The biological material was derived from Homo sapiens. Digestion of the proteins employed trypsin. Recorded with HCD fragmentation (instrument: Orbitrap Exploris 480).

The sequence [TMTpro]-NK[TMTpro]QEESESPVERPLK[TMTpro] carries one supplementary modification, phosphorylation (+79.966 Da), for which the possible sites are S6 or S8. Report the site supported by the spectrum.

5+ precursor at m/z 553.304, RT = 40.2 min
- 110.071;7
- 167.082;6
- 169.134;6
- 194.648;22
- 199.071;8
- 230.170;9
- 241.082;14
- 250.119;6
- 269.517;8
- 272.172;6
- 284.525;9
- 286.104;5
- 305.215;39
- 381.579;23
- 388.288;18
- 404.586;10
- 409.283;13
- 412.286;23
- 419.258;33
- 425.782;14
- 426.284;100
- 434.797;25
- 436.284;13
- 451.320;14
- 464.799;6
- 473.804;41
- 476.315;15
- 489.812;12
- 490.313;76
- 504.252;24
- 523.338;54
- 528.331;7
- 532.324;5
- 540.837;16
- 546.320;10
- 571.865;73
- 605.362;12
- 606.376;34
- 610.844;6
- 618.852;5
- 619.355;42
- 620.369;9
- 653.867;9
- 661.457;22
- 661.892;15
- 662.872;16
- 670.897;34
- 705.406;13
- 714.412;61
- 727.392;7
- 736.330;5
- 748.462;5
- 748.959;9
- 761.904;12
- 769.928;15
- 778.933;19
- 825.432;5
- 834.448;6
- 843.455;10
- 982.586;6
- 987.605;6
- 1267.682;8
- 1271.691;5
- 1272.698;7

The modification is assigned to S8: [TMTpro]-NK[TMTpro]QEESES[Phospho]PVERPLK[TMTpro]. Ion evidence (b6^2 at 662.872 and b7^2 at 727.392) fits S8, not S6.

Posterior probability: 0.99
Peak annotations: y1 at 451.320, y3 at 661.457, y4^2 at 409.283, y5^2 at 473.804, y6^2 at 523.338, y7^2 at 571.865, y7^3 at 381.579, b1 at 419.258, b2^2 at 426.284, b3^2 at 490.313, b5^2 at 619.355, b6^2 at 662.872, b7^2 at 727.392, y5-H2O^2 at 464.799, y8-H3PO4^2 at 606.376, y9-H3PO4^2 at 670.897, y10-H3PO4^2 at 714.412, y11-H3PO4^2 at 778.933, y12-H3PO4^2 at 843.455, b4-NH3^2 at 546.320, b5-NH3^2 at 610.844, b6-H2O^2 at 653.867, b8-H3PO4^2 at 761.904, whole tag at 305.215